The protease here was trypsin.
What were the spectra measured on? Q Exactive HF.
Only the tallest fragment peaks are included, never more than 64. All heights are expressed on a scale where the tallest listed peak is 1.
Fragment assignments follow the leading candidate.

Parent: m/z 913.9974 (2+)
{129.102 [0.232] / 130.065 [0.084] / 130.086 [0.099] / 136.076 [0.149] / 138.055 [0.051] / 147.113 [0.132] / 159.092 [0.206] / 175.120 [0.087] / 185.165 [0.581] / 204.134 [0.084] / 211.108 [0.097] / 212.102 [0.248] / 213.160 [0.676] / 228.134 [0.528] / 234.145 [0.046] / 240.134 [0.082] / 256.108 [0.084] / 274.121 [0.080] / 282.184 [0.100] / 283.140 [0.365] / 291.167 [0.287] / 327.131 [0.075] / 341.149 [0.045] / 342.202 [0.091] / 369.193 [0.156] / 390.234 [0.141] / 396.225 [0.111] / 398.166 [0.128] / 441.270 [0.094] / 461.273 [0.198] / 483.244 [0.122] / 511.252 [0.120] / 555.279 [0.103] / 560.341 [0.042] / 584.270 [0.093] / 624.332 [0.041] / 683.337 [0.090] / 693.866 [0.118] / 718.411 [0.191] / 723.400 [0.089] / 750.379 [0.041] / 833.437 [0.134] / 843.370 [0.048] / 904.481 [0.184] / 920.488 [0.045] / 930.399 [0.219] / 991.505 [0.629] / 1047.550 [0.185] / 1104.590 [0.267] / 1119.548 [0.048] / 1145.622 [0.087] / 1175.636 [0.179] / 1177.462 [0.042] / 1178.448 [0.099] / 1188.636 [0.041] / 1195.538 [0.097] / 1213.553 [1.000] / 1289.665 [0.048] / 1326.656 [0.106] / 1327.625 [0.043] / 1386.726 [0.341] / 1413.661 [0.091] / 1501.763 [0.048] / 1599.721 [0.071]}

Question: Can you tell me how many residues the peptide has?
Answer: The peptide has 19 residues.

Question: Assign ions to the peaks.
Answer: y1 (147.113), y2 (204.134), y3 (291.167), y4 (390.234), y5 (461.273), y6 (560.341), y8 (718.411), y9 (833.437), y10 (904.481), y11 (991.505), y12 (1104.590), y13 (1175.636), y14 (1289.665), y15 (1386.726), y15^2 (693.866), y16 (1501.763), b2 (213.160), b4 (441.270), b7 (723.400), y1-H2O (129.102), y1-NH3 (130.086), a2 (185.165), int. PN (212.102), int. PNA (283.140), int. DPN (327.131), int. LLD (342.202), int. PNAL (396.225), int. DPNA (398.166)

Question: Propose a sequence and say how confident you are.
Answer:
  VLLDPNALSADGTVAVSGK (prob. 99%)

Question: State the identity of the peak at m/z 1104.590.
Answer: The peak at m/z 1104.590 is y12: the last 12 residues (LSADGTVAVSGK), charge 1+.

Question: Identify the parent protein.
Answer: Prolyl endopeptidase (DPMN_021458, A0A9D4S9Z4), residues 107 to 125.